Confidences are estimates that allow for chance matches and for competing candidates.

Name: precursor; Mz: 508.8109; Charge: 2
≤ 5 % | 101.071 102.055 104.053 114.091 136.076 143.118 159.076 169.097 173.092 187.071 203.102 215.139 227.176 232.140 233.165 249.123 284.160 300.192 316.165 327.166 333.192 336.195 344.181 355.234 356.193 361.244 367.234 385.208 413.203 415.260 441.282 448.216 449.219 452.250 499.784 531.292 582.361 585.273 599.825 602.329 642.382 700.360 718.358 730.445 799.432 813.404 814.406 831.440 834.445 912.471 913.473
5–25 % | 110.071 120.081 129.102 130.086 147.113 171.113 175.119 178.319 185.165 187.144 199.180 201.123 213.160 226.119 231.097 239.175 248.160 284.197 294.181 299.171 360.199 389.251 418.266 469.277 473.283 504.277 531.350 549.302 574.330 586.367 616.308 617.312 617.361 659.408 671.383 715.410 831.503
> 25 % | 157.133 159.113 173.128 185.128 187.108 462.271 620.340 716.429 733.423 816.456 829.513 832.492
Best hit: ALVLASPAFK 99%
Modified residues: none
Formula: C49H81N11O12
Share of listed intensity explained: 35%
Cleavages seen: 7 of 9
Fragment assignments:
- 120.081: F immonium
- 129.102: y1-H2O
- 130.086: y1-NH3
- 147.113: y1
- 157.133: a2
- 185.128: b2
- 284.197: b3
- 294.181: y2
- 316.165: int PAF
- 327.166: int ASPA
- 462.271: y4
- 531.292: y5-H2O
- 549.302: y5
- 602.329: y6-H2O
- 620.340: y6
- 715.410: y7-H2O
- 733.423: y7
- 832.492: y8
Looks chimeric with: SLTELLQGR, 2+, precursor 508.79. Ions: y1 175.119, b2 201.123, y2 232.140, y3 360.199, y4 473.283, y5 586.367, y7 816.456

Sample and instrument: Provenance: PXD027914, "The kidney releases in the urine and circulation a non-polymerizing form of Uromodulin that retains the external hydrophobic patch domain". Peptides were generated by digestion with trypsin. The data were collected using HCD fragmentation.